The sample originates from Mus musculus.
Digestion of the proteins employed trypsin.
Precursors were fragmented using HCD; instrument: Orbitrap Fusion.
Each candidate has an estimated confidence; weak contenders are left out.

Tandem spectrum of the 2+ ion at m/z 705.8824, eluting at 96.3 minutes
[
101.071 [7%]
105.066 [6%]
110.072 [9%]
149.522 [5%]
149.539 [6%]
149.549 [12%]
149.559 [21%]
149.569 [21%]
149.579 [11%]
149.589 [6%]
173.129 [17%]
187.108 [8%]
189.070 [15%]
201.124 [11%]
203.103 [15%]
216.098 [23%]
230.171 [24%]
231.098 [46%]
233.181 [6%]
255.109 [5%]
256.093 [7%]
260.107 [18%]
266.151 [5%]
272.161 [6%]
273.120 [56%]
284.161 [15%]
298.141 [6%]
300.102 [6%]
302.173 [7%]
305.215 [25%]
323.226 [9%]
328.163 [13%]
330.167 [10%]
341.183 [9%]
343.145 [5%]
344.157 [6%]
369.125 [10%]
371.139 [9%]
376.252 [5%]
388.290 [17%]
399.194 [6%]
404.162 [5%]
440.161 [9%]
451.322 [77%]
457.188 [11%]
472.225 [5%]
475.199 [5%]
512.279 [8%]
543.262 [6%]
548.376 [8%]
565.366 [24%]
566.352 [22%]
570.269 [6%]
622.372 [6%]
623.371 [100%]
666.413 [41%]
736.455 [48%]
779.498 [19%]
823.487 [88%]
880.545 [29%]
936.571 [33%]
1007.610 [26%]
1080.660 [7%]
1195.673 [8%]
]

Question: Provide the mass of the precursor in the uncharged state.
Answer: First m/z − 1.00728, then × 2: 1409.750 Da.

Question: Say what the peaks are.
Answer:
101.071 immonium Q
173.129 internal LS-CO
189.070 internal GM
201.124 internal LS
216.098 b2
255.109 b3-H2O
256.093 b3-NH3
260.107 internal GMA
272.161 internal ALS
273.120 b3
305.215 tag ion
404.162 b4
451.322 y1
457.188 b5-H2O
475.199 b5
566.352 y2
570.269 b6-H2O
623.371 y3
736.455 y4
823.487 y5
936.571 y6
1007.610 y7
1195.673 y9

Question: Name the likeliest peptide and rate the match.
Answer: SQGMALSLGDK[TMTpro]
Posterior probability: 99%
Other candidates: none close